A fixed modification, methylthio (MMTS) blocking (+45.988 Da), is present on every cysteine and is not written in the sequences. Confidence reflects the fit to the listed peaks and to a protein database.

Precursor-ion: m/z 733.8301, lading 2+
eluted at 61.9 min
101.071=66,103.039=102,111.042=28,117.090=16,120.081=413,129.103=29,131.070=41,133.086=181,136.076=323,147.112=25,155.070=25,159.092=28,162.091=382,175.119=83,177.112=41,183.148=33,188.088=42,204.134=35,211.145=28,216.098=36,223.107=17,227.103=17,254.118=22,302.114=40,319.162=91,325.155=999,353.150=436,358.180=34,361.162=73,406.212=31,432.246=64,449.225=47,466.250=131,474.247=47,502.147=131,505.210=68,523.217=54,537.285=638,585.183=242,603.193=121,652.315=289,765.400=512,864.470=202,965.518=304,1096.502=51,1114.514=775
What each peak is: {"a2": 325.155, "y10": 1114.514, "y5": 537.285, "y7": 765.400, "b2": 353.150, "a1": 162.091, "Y immonium": 136.076, "y9": 965.518, "y6": 652.315, "b4-H2O": 585.183, "y8": 864.470, "y4": 466.250, "b3": 502.147, "b4": 603.193, "y1": 175.119, "y10-H2O": 1096.502, "y4-NH3": 449.225}
Sequences that fit:
1. [+26.0157]-YYCTVIDAPGHR (highly likely)
Calculated mass: 1465.6482 Da
Precursor mass error: -1.8 ppm
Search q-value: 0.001
Neutral mass: 1465.646 Da
Order taken from the database: Y1-Y2, P9-H11

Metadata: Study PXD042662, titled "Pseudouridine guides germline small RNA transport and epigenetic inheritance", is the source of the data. Sample organism: Arabidopsis thaliana. Experimental condition: extract: anti-GFP immunoprecipitation. Peptides were generated by digestion with trypsin. Which instrument? Orbitrap Exploris 480.